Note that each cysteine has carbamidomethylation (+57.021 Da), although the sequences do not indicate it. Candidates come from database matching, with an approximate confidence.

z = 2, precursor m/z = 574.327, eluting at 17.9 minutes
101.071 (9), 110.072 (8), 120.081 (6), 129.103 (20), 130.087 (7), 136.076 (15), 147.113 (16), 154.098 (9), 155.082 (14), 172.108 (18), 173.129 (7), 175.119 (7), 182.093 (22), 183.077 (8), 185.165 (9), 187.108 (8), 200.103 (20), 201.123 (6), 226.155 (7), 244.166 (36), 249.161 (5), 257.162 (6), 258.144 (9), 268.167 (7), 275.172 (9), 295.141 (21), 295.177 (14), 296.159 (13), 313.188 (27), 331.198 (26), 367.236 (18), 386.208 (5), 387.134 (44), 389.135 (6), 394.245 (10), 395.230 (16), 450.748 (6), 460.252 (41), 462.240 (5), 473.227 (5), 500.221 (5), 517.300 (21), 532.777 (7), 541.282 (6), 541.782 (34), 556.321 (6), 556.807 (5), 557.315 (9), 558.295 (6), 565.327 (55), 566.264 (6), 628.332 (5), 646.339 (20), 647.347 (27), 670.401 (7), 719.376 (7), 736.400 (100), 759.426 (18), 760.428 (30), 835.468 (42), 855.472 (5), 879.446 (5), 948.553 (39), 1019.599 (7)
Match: QALVYLGQQK 99%
PTMs: none | Share of listed intensity explained: 55% | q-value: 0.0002 | Organism: Vibrio cholerae | Measured neutral mass: 1146.639 Da
Peak annotations: a1 (101.071), y1-H2O (129.103), y1-NH3 (130.087), Imm-Y (136.076), y1 (147.113), a2 (172.108), b2-H2O (182.093), b2-NH3 (183.077), b2 (200.103), y2-H2O (257.162), y2-NH3 (258.144), y2 (275.172), b3-H2O (295.177), b3-NH3 (296.159), b3 (313.188), y3-NH3 (386.208), b4-H2O (394.245), b4-NH3 (395.230), y4 (460.252), b5-H2O (557.315), b5-NH3 (558.295), prec-H2O++ (565.327), y6-NH3 (719.376), y6 (736.400), y7 (835.468), b8-H2O (855.472), y8 (948.553), y9 (1019.599)

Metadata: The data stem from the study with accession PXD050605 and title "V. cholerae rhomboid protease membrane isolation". The sample derives from Vibrio cholerae O1 biovar El Tor str. N16961. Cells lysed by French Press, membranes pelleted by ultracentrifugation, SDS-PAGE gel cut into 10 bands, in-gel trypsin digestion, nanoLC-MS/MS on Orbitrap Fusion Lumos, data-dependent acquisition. Recorded for this sample: strain: N16961; material: membrane fraction; fraction: gel band 10. The digestion used trypsin. MS instrument: Orbitrap Fusion Lumos.